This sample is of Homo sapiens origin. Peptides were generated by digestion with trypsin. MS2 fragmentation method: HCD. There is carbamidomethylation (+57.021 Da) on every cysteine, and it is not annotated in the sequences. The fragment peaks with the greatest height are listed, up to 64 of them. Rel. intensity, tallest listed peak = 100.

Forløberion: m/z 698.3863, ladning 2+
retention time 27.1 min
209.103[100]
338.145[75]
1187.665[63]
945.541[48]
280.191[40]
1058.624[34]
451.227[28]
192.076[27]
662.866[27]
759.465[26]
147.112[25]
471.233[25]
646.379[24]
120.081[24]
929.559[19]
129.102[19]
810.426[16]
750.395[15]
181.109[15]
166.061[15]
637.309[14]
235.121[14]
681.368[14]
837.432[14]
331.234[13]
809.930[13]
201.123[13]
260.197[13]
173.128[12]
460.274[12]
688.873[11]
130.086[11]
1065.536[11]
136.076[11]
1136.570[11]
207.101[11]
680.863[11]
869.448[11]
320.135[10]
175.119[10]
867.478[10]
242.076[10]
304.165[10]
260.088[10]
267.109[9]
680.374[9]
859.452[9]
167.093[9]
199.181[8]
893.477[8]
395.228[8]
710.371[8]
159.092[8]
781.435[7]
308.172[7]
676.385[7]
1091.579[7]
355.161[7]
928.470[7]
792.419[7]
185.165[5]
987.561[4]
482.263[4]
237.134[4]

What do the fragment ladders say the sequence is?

The precursor sits at m/z 698.3863 with charge 2+, so the neutral mass is 1394.758 Da.

From the C-terminus, the y series, with water plus one proton (19.018) as its origin:
y1 147.112: +128.094 = K
y2 260.197: +113.085 = L/I
y3 331.234: +71.037 = A
y4 460.274: +129.040 = E
y6 646.379: +186.105 = a gap consistent with S + V
y7 759.465: +113.086 = L/I
y8 945.541: +186.076 = W
y9 1058.624: +113.083 = L/I
y10 1187.665: +129.041 = a mass that would fit E
Last y ion to whole peptide (MH+): 208.10 = a gap consistent with A + H

b series | from N-terminus | start H+ (1.007):
b2 209.103: +208.096 = a gap consistent with A + H
b3 338.145: +129.042 = a mass that would fit E
b4 451.227: +113.082 = L/I
b5 637.309: +186.082 = W
b6 750.395: +113.086 = L/I
b7 837.432: +87.037 = S
b9 1065.536: +228.104 = a gap consistent with D + L/I, or E + V, or M + P, or N + N
b10 1136.570: +71.034 = A
Remainder from the last b ion to MH+ minus water: 241.18 = a gap consistent with K + L/I

Between the cleavages of b 837.432 and y 460.274, by the precursor mass: 99.07 = V

So far the sequence reads (208.096 Da)(129.042 Da)LWLSVEALK, with masses in place of the unread parts. Mass does not tell L from I, so L stands for either.

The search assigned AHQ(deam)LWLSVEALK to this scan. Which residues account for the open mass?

The gap of 208.096 is AH, calculated 208.096.
The gap of 129.042 is Q(deam), calculated 129.043.
The peptide's calculated mass is 1394.756 Da.

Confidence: high, 99%
Annotation: 147.112 -> y1+; 260.197 -> y2+; 331.234 -> y3+; 460.274 -> y4+; 646.379 -> y6+; 759.465 -> y7+; 945.541 -> y8+; 1058.624 -> y9+; 1187.665 -> y10+; 662.866 -> y11++; 209.103 -> b2+; 338.145 -> b3+; 451.227 -> b4+; 637.309 -> b5+; 750.395 -> b6+; 837.432 -> b7+; 1065.536 -> b9+; 1136.570 -> b10+; 129.102 -> y1-H2O+; 130.086 -> y1-NH3+; 320.135 -> b3-H2O+; 181.109 -> a2+; 173.128 -> internal-LS-CO; 201.123 -> internal-LS; 267.109 -> internal-HQ(deam); 159.092 -> immonium W